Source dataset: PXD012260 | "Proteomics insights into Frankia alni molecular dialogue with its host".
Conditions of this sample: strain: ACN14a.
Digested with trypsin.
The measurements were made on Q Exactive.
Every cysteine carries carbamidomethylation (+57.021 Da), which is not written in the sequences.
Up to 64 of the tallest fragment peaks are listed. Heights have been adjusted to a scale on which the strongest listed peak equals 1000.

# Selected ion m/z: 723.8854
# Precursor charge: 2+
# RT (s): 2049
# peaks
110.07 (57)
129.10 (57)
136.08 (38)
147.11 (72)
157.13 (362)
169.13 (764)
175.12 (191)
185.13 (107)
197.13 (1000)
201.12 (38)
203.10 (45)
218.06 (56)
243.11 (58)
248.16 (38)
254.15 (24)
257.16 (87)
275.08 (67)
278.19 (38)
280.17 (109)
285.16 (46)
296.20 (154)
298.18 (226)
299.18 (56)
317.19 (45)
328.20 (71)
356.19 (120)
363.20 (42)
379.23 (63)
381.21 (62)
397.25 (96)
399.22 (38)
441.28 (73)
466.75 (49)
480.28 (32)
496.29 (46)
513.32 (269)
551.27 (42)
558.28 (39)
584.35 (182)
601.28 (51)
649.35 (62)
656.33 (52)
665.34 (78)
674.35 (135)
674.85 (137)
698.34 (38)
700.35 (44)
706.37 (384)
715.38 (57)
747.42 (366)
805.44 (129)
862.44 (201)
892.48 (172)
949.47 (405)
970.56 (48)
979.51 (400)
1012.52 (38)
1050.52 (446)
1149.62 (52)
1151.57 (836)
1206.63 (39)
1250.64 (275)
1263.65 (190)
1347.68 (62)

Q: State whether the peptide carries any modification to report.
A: None to report.

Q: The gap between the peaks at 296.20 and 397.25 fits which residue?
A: Measured gap 101.05 versus residue mass 101.05: a match to threonine (T).

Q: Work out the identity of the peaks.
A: y1+ = 175.12; y3+ = 317.19; y5+ = 513.32; y6+ = 584.35; y7+ = 747.42; y8+ = 862.44; y9+ = 949.47; y10+ = 1050.52; y11+ = 1151.57; y12+ = 1250.64; y13+ = 1347.68; y13++ = 674.35; b2+ = 197.13; b3+ = 296.20; b4+ = 397.25; b7+ = 700.35; y5-NH3+ = 496.29; y13-H2O++ = 665.34; b3-H2O+ = 278.19; b4-H2O+ = 379.23; b5-H2O+ = 480.28; a2+ = 169.13; int VT = 201.12; int TT = 203.10; int PVT-H2O = 280.17; int PVT = 298.18; int PVTT = 399.22; int PVTTSD = 601.28; Imm-Y = 136.08; y13++ isotope = 674.85

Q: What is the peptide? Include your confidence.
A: VPVTTSDYAPVAAR
Probability correct: 99%